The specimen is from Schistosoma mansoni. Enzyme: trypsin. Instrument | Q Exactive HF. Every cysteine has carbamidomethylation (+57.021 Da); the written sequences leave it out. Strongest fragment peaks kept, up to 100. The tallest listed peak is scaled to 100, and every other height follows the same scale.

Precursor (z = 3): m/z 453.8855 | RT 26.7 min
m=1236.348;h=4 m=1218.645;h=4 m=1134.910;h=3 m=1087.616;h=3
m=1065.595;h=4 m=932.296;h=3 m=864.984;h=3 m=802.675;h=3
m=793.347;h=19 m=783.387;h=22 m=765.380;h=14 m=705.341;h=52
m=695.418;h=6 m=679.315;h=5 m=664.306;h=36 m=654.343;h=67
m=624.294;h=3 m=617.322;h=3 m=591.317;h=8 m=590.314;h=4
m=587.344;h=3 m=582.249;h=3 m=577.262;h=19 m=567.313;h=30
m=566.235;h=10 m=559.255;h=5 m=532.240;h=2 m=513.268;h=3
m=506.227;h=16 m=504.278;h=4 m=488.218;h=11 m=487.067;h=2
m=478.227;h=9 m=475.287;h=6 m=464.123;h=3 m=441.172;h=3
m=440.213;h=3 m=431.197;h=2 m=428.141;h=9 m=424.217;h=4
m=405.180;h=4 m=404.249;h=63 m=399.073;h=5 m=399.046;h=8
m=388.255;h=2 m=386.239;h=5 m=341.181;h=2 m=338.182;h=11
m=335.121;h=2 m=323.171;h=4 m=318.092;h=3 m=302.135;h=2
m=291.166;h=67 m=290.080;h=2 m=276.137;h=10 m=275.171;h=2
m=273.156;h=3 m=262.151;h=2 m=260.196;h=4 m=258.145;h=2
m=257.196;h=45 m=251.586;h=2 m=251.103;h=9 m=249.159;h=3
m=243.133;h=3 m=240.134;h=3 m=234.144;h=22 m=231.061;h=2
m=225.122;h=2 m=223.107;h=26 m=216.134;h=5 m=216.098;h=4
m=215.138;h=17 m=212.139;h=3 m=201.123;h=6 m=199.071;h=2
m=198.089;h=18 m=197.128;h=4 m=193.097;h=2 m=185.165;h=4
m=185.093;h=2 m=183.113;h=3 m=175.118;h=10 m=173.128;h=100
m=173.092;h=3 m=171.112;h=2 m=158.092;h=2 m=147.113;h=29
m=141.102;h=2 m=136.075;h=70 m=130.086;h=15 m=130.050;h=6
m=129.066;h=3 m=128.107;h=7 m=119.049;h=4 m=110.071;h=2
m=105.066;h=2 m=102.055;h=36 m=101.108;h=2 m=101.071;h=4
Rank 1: M(ox)KETAESYLGSK
Chance of being right: 99%
Next best: nothing close
Elemental formula: C57H94N14O22S
Monoisotopic mass: 1358.6388 Da
Matched intensity: 52%
Bonds covered: 10 of 11
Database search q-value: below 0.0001
Protein match: Putative heat shock protein 70 (Hsp70) (A0A3Q0KK62)
Protein positions: 151-162
Interpreted peaks:
147.113 y1
234.144 y2
291.166 y3
404.249 y4
567.313 y5
654.343 y6
783.387 y7
276.137 b2
405.180 b3
506.227 b4
577.262 b5
130.086 y1-NH3
216.134 y2-H2O
273.156 y3-H2O
386.239 y4-H2O
765.380 y7-H2O
212.139 b2-CH4SO
341.181 b3-CH4SO
488.218 b4-H2O
513.268 b5-CH4SO
559.255 b5-H2O
171.112 internal LG
173.092 internal TA
223.107 internal SY-CO
240.134 internal KE-H2O
251.103 internal SY
258.145 internal KE
302.135 internal ETA
101.108 imm K
102.055 imm E
136.075 imm Y
Further peaks fit a co-eluting peptide: SIDDSQLK (2+), giving b2 201.123, y2 260.196, y3 388.255, y4 475.287, y5 590.314, y6 705.341